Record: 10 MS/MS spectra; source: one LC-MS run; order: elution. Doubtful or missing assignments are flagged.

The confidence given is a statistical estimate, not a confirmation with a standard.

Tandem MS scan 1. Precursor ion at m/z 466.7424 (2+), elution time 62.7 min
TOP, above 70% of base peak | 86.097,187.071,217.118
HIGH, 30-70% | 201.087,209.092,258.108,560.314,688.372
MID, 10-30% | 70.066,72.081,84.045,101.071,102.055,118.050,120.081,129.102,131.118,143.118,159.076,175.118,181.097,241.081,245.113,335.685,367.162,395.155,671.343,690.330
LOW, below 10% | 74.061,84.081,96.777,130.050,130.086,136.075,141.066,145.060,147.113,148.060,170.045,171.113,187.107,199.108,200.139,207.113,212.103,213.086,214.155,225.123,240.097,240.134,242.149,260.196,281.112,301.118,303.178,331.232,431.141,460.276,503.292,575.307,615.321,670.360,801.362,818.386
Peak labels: 147.11 y1 +K | 260.20 y2 +L | 331.23 y3 +A | 460.28 y4 +E | 575.31 y5 +D | 690.33 y6 +D | 818.39 y7 +Q | 242.15 b2 +LQ | 129.10 y1-H2O | 130.09 y1-NH3 | 801.36 y7-NH3 | 225.12 b2-NH3 | 214.16 a2 | 84.05 immonium E-H2O | 84.08 immonium K-NH3 | 86.10 immonium L/I | 101.07 immonium Q | 102.06 immonium E
Peptide call: LQDDEALK isolated at M+1
Confidence in the match: 98%
Mods: none | Calculated monoisotopic mass: 930.4658 Da | Explained intensity: 24%

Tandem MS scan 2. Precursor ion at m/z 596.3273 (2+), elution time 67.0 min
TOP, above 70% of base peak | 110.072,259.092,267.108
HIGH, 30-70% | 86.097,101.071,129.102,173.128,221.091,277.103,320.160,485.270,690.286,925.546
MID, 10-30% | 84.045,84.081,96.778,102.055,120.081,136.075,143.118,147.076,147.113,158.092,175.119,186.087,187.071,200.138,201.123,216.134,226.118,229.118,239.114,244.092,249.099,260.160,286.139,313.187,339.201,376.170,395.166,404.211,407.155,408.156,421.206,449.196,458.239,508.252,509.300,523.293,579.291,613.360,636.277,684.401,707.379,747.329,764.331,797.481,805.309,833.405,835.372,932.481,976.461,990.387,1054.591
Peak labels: 147.08 y1 +Q | 260.16 y2 +L | 485.27 y4 +PQ | 613.36 y5 +K | 684.40 y6 +A | 797.48 y7 +I | 925.55 y9 +GA | 1054.59 y10 +E | 267.11 b2 +HE | 395.17 b4 +GA | 508.25 b5 +I | 579.29 b6 +A | 707.38 b7 +K | 932.48 b9 +PQ | 523.29 b10^2 +L | 249.10 b2-H2O | 458.24 b9-NH3^2 | 239.11 a2 | 313.19 GAIA internal | 339.20 PQL internal | 84.05 immonium E-H2O | 84.08 immonium K-NH3 | 86.10 immonium L/I | 101.07 immonium Q | 102.06 immonium E | 110.07 immonium H
Peptide call: HEGAIAKPQLQ
Confidence in the match: 99%
Mods: none | Calculated monoisotopic mass: 1190.6408 Da | Explained intensity: 46% | Specificity: one end was not made by the enzyme

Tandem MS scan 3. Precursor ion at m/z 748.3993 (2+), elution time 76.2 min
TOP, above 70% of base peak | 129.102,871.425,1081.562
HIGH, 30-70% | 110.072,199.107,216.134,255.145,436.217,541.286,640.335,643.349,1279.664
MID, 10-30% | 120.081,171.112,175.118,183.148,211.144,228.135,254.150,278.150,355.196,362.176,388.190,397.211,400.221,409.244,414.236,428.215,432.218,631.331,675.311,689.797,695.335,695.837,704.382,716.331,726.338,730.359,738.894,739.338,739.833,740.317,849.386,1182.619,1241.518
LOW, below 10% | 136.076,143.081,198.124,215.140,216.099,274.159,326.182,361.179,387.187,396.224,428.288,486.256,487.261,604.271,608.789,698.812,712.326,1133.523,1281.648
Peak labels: 175.12 y1 +R | 432.22 y3 +QE | 604.27 y5 +GD | 675.31 y6 +A | 871.43 y8 +PV | 436.22 y8^2 | 1081.56 y10 +PL | 541.29 y10^2 | 1182.62 y11 +T | 1279.66 y12 +P | 640.34 y12^2 | 704.38 y13^2 +K | 216.13 b2 +SK | 414.24 b4 +PT | 631.33 y12-H2O^2 | 198.12 b2-H2O | 199.11 b2-NH3 | 396.22 b4-H2O | 397.21 b4-NH3 | 738.89 p-H2O^2 | 171.11 VA internal | 183.15 PL-CO internal | 211.14 PL internal | 228.14 VAG internal | 409.24 PTPL internal
Peptide call: SKPTPLPVAGDQER isolated at M+1
Confidence in the match: 99%
Mods: none | Calculated monoisotopic mass: 1493.7838 Da | Explained intensity: 55%

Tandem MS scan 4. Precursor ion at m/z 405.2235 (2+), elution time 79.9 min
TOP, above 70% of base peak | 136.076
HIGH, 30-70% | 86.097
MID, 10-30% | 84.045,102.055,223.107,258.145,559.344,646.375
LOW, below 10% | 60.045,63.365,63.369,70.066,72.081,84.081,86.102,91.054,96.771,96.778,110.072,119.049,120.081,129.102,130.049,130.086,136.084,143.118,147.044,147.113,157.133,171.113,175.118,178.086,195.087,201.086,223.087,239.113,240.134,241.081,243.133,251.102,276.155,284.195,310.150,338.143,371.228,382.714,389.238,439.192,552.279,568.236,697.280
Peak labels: 147.11 y1 +K | 276.16 y2 +E | 389.24 y3 +L | 559.34 y5 +GI | 646.38 y6 +S | 251.10 b2 +YS | 129.10 y1-H2O | 130.09 y1-NH3 | 258.15 y2-H2O | 371.23 y3-H2O | 223.11 a2 | 143.12 GI-CO internal | 171.11 GI internal | 243.13 LE internal | 284.20 GIL internal | 60.05 immonium S | 84.05 immonium E-H2O | 84.08 immonium K-NH3 | 86.10 immonium L/I | 102.06 immonium E | 136.08 immonium Y
Peptide call: YSGILEK
Confidence in the match: 98%
Mods: none | Calculated monoisotopic mass: 808.4331 Da | Explained intensity: 77% | Specificity: one end was not made by the enzyme

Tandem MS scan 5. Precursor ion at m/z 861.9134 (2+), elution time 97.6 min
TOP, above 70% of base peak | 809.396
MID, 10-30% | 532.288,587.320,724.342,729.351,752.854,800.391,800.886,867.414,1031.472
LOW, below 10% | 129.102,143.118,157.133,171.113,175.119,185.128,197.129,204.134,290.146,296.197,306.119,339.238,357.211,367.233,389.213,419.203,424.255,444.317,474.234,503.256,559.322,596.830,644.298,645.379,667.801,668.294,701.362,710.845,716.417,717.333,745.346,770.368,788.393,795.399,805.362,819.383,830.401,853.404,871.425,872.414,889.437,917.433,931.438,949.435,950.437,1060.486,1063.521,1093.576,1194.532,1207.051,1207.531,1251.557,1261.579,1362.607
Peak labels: 175.12 y1 +R | 290.15 y2 +D | 389.21 y3 +V | 503.26 y4 +N | 729.35 y6 +PE | 830.40 y7 +T | 917.43 y8 +S | 1031.47 y9 +N | 1194.53 y10 +Y | 1251.56 y11 +G | 805.36 y14^2 +GLM[Carbamidomethyl] | 171.11 b2 +IG | 143.12 a2
Peptide call: IGLM[Carbamidomethyl]GYNSTPENVDR
Confidence in the match: 50%
Lower-ranked matches: [Carbamidomethyl]-IGLMGYNSTPENVDR, 20%
Too few site-determining ions to place the modification firmly.

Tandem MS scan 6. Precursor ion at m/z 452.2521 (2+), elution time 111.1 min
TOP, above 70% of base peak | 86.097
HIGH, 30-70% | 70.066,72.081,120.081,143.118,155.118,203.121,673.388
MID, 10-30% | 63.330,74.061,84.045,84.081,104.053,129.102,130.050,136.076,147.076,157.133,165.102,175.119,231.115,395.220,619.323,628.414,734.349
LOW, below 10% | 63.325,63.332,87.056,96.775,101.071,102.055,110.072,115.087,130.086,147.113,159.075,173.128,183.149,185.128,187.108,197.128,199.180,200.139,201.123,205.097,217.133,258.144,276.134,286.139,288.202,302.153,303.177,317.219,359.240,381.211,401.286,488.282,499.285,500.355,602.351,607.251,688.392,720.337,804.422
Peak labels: 147.11 y1 +K | 317.22 y3 +GI | 602.35 y6 +GLD | 673.39 y7 +A | 804.42 y8 +M | 231.12 b2 +VM | 302.15 b3 +A | 129.10 y1-H2O | 130.09 y1-NH3 | 203.12 a2 | 286.14 GLD internal | 72.08 immonium V | 84.08 immonium K-NH3 | 86.10 immonium L/I | 104.05 immonium M
Peptide call: VMAGLDGIK
Confidence in the match: 65%

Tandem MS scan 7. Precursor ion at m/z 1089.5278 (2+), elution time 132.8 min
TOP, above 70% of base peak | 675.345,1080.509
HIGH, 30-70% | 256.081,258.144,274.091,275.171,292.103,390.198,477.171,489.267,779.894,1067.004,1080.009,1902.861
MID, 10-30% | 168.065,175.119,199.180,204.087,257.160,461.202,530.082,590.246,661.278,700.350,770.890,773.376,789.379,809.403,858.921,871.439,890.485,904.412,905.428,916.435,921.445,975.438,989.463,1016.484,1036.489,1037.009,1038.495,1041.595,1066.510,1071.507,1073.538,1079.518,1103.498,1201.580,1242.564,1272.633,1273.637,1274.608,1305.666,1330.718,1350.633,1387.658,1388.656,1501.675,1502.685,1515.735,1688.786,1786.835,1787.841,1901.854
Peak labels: 275.17 y2 +QK | 390.20 y3 +D | 489.27 y4 +V | 675.35 y5 +W | 1073.54 y9 | 1201.58 y10 +Q | 1272.63 y11 +A | 1387.66 y12 +D | 1515.74 y13 +K | 989.46 y17^2 | 461.20 b4 | 590.25 b5 +E | 661.28 b6 +A | 789.38 b7 +K | 904.41 b8 +D | 975.44 b9 +A | 1103.50 b10 +Q | 1501.68 b14 | 1786.84 b16 +WV | 1901.85 b17 +D | 257.16 y2-H2O | 258.14 y2-NH3 | 1079.52 p-H2O^2 | 1080.01 p-NH3^2 | 1080.51 p-NH3^2 M+1 | 1273.64 y11 M+1 | 1388.66 y12 M+1 | 1502.69 b14 M+1 | 1787.84 b16 M+1 | 1902.86 b17 M+1
Peptide call: TPFDEAKDAQGNQVWVDQK isolated at M+2
Confidence in the match: 99%
Mods: none | Calculated monoisotopic mass: 2175.0233 Da | Explained intensity: 55%

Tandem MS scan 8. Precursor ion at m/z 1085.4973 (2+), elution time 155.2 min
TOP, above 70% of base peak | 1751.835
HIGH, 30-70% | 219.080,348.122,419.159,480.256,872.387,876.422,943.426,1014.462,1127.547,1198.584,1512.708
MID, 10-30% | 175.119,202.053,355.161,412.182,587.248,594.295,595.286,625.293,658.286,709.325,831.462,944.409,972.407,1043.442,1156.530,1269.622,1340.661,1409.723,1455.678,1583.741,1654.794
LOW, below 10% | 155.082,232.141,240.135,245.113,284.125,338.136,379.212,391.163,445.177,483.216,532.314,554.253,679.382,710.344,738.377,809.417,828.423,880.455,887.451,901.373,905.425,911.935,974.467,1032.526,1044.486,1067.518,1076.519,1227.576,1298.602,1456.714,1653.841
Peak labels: 175.12 y1 +R | 232.14 y2 +G | 379.21 y3 +F | 480.26 y4 +T | 595.29 y5 +N[Deamidated] | 709.33 y6 +N | 872.39 y7 +Y | 943.43 y8 +A | 1014.46 y9 +A | 1127.55 y10 +L | 1198.58 y11 +A | 1269.62 y12 +A | 1340.66 y13 +A | 1455.68 y14 +D | 1512.71 y15 +G | 1583.74 y16 +A | 1654.79 y17 +A | 1751.84 y18 +P | 876.42 y18^2 | 911.94 y19^2 +A | 219.08 b2 +AM[Oxidation] | 348.12 b3 +E | 419.16 b4 +A | 587.25 b6 +PA | 658.29 b7 +A | 901.37 b10 +GDA | 972.41 b11 +A | 1043.44 b12 +A | 1156.53 b13 +L | 1227.58 b14 +A | 1298.60 b15 +A | 155.08 b2-CH4SO | 284.13 b3-CH4SO | 355.16 b4-CH4SO | 391.16 a4 | 944.41 a11 | 240.14 APA internal | 412.18 PAAGD internal | 445.18 M[Oxidation]EAP internal | 483.22 PAAGDA internal
Peptide call: AM[Oxidation]EAPAAGDAAALAAYNN[Deamidated]TFGR
Confidence in the match: 85%
Lower-ranked matches: AM[Oxidation]EAPAAGDAAALAAYN[Deamidated]NTFGR, 15%
Too few site-determining ions to place the modification firmly.
Mods: oxidation on M2 and deamidation on N18 | Calculated monoisotopic mass: 2168.9797 Da | Explained intensity: 83%

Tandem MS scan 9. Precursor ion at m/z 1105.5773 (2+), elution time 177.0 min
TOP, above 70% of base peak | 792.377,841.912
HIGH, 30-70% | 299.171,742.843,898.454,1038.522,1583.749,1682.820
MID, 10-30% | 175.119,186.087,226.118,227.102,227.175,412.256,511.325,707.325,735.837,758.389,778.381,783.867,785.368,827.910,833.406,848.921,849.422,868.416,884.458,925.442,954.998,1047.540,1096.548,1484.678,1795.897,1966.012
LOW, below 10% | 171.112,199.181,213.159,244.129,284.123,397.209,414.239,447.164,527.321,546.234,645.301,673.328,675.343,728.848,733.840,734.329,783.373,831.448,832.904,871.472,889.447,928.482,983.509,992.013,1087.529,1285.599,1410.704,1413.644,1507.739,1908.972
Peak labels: 244.13 y2 +QP | 414.24 y4 +LG | 527.32 y5 +L | 171.11 b2 +LG | 397.21 b4 +PE | 868.42 b8 | 925.44 b9 +G | 1038.52 b10 +I | 1413.64 b13 +SC[Carbamidomethyl]Q | 707.33 b13^2 | 1484.68 b14 +A | 742.84 b14^2 | 1583.75 b15 +V | 792.38 b15^2 | 1682.82 b16 +V | 841.91 b16^2 | 1795.90 b17 +L | 898.45 b17^2 | 1908.97 b18 +L | 955.00 b18^2 | 1966.01 b19 +G | 983.51 b19^2 | 1047.54 b20^2 +Q | 226.12 y2-H2O | 227.10 y2-NH3 | 284.12 y3-NH3 | 733.84 b14-H2O^2 | 734.33 b14-NH3^2 | 783.37 b15-H2O^2 | 783.87 b15-NH3^2 | 832.90 b16-H2O^2 | 833.41 b16-NH3^2 | 889.45 b17-H2O^2 | 1096.55 p-NH3^2 | 186.09 GQ internal | 199.18 LL-CO internal | 213.16 VL internal | 227.18 LL internal | 299.17 QAV internal | 412.26 LLGQ internal | 447.16 SC[Carbamidomethyl]QA internal
Peptide call: LGPEGREEGISC[Carbamidomethyl]QAVVLLGQP isolated at M+1
Confidence in the match: 90%
Mods: carbamidomethylation on C12 | Calculated monoisotopic mass: 2208.1209 Da | Explained intensity: 78%

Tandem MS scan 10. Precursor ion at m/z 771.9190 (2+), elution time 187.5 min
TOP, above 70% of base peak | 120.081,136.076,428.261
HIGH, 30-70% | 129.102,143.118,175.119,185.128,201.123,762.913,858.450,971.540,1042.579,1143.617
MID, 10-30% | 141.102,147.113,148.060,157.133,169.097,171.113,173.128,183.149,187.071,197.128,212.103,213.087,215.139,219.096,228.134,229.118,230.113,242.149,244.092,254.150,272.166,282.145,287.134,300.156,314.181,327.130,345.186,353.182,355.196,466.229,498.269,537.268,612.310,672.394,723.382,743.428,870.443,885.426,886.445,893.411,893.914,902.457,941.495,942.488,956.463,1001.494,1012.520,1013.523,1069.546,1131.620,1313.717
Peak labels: 175.12 y1 +R | 428.26 y4 +PVG | 672.39 y6 +MI | 743.43 y7 +A | 858.45 y8 +D | 971.54 y9 +I | 1042.58 y10 +A | 1143.62 y11 +T | 1313.72 y13 +GI | 230.11 b2 +QT | 287.13 b3 +G | 314.18 y3-NH3 | 212.10 b2-H2O | 213.09 b2-NH3 | 762.91 p-H2O^2 | 254.15 PVG internal | 300.16 AID internal
Peptide call: QTGITAIDAMIPVGR
Confidence in the match: 98%
Mods: none | Calculated monoisotopic mass: 1541.8236 Da | Explained intensity: 34% | Specificity: one end was not made by the enzyme

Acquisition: Sample details: organism: Synechococcus; treatment: cyanophage infection. The protease used was trypsin. The instrument was Q Exactive, and the fragmentation method was HCD.